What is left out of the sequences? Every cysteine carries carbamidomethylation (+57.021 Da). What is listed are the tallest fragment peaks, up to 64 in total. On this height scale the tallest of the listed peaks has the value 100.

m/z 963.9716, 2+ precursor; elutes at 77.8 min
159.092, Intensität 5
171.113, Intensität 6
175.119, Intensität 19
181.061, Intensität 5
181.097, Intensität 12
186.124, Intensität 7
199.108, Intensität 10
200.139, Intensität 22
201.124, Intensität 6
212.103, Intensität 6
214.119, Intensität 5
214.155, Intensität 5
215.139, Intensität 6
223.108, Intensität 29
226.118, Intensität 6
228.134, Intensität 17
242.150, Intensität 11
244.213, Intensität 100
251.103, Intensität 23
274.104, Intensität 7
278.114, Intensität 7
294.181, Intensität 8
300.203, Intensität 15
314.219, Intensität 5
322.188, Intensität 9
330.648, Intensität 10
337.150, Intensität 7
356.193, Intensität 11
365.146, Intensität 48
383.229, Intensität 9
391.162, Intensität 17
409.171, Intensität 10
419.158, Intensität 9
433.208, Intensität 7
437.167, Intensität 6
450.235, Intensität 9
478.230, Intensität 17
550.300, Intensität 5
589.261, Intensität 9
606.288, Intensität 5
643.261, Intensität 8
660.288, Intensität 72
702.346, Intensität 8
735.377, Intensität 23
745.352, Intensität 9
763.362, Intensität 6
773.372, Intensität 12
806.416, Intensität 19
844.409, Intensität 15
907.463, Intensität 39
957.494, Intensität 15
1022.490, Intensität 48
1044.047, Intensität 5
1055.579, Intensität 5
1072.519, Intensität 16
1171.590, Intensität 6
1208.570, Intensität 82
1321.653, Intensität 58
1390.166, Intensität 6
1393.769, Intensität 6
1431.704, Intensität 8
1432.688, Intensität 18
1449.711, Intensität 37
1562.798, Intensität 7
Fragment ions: 1208.570 = y10 | 1321.653 = y11 | 1022.490 = y9 | 365.146 = b3 | 907.463 = y8 | 1449.711 = y12 | 223.108 = a2 | 735.377 = y6 | 251.103 = b2 | 200.139 = internal NI-CO | 806.416 = y7 | 175.119 = y1 | 1432.688 = y12-NH3 | 228.134 = internal NI | 478.230 = b4 | 242.150 = internal IQ | 356.193 = internal NIQ | 589.261 = b5-NH3 | 322.188 = y2 | 450.235 = a4 | 702.346 = b6-NH3 | 1431.704 = y12-H2O | 1562.798 = y13 | 278.114 = internal YN | 337.150 = a3 | 159.092 = Imm-W | 550.300 = y4 | 606.288 = b5 | 214.155 = internal IQ-CO
ID: SYNIQLWDTAGQEVFR (almost certain, 99%)
Bonds covered: 12 of 15; Neutral mass: 1925.929 Da; Order not shown by the fragments: S1-Y2, G11-Q12, E13-V14

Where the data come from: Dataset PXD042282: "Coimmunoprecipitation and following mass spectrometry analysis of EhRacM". Biological source: Entamoeba histolytica HM-1:IMSS. Recorded for this sample: strain: HM-1:IMSS; material: trophozoites; genotype: empty vector (pEhEx-HA mock); treatment: DSP crosslinking; medium: BIS medium; extract: anti-HA co-immunoprecipitation eluate. Protein digestion was performed with trypsin. Acquired on Orbitrap Fusion Lumos.